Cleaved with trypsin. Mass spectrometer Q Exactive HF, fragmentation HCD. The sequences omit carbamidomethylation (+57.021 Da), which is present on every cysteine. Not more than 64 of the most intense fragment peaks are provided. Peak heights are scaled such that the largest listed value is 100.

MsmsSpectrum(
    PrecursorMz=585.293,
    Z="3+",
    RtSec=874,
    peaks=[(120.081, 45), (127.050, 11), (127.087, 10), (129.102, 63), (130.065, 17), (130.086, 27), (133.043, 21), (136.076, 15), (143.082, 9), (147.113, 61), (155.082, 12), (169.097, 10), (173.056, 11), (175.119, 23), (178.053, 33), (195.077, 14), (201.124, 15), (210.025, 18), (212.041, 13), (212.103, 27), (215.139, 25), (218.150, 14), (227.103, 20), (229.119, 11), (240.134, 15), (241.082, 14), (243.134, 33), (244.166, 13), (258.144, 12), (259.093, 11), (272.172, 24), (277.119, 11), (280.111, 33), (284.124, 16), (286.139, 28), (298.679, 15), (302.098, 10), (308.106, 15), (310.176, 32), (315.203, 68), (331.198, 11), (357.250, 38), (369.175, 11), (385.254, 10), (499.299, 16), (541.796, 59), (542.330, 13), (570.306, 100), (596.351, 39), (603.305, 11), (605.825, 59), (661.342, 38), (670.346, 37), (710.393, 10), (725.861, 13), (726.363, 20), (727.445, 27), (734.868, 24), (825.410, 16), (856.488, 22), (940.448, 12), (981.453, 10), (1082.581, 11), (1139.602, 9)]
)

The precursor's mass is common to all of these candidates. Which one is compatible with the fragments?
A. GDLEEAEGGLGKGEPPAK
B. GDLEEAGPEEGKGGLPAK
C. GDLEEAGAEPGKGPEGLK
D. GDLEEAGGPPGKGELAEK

B fits best. Matching b and y ions: 10 for A, 15 for B, 10 for C and 10 for D.

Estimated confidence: 99%
Fragment matches: {"y1 +K": 147.113, "y2 +A": 218.150, "y3 +P": 315.203, "y6 +GGL": 542.330, "y8 +GK": 727.445, "y9 +E": 856.488, "y11 +PE": 1082.581, "y11++": 541.796, "y12 +G": 1139.602, "y12++": 570.306, "y13++ +A": 605.825, "y14++ +E": 670.346, "y15++ +E": 734.868, "b2 +GD": 173.056, "b3 +L": 286.139, "y1-H2O": 129.102, "y1-NH3": 130.086, "y2-NH3": 201.124, "y14-H2O++": 661.342, "y15-H2O++": 725.861, "a3": 258.144, "internal-GP-CO": 127.087, "internal-GP": 155.082, "internal-PA": 169.097, "internal-LE-CO": 215.139, "internal-PE": 227.103, "internal-DL": 229.119, "internal-EE-H2O": 241.082, "internal-LE": 243.134, "internal-EE": 259.093, "internal-GPE": 284.124, "y15-H2O++ isotope": 726.363}